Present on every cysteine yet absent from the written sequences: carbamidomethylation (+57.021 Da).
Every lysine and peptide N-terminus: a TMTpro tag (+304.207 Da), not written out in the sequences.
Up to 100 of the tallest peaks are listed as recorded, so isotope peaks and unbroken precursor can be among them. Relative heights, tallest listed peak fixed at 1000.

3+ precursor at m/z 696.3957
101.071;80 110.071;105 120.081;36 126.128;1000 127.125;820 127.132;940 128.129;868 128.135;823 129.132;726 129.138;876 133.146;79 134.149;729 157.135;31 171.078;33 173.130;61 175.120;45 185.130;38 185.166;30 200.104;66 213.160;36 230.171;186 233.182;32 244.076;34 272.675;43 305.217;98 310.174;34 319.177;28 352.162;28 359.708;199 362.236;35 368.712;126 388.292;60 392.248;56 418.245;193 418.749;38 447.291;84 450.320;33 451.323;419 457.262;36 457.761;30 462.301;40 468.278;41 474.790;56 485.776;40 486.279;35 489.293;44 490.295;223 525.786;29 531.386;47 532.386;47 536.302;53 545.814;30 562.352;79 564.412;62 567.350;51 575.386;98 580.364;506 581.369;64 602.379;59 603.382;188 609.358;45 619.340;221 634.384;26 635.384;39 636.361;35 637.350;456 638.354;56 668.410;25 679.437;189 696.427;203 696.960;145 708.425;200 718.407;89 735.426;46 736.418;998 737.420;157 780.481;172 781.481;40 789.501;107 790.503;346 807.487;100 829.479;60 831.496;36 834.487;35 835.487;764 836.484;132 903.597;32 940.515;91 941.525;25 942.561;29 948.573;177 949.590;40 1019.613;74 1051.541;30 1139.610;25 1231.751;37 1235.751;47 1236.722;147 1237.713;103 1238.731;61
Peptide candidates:
- SSGTVVLAQCTVEK: 99%
Formula: C77[13C]14H157N19[15N]4O29S
Calculated monoisotopic mass: 2086.1589 Da
Precursor mass error: +3.0 ppm
Bonds covered: 12 of 13
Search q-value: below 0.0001
Source protein: Copine-6 (Cpne6, Q9Z140)
Location: 278-291
Organism: Mus musculus
Neutral mass: 2086.165 Da
Explained peaks: y1 (451.323), y2 (580.364), y3 (679.437), y4 (780.481), y5 (940.515), y7 (1139.610), b1 (392.248), b3 (536.302), b4 (637.350), b5 (736.418), b6 (835.487), b7 (948.573), b8 (1019.613), y2-H2O (562.352), y6-NH3 (1051.541), y6-H2O(2+) (525.786), b4-H2O (619.340), b5-H2O (718.407), a4 (609.358), a5 (708.425), a6 (807.487), int LA-CO (157.135), int LA (185.130), int VL-CO (185.166), int AQ (200.104), int VL (213.160), immonium Q (101.071), intact tag (305.217), reporter ion (126.128), reporter ion (127.125), reporter ion (127.132), reporter ion (128.129), reporter ion (128.135), reporter ion (129.132), reporter ion (129.138), reporter ion (133.146), reporter ion (134.149), y2 13C (581.369), b4 13C (638.354), b5 13C (737.420), y4 13C (781.481), b6 13C (836.484), y5 13C (941.525)

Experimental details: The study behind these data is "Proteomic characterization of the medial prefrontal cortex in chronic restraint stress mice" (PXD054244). Sample origin: Mus musculus. Recorded for this sample: material: medial prefrontal cortex. Proteolytic enzyme: trypsin. Instrument for these spectra: Orbitrap Fusion Lumos.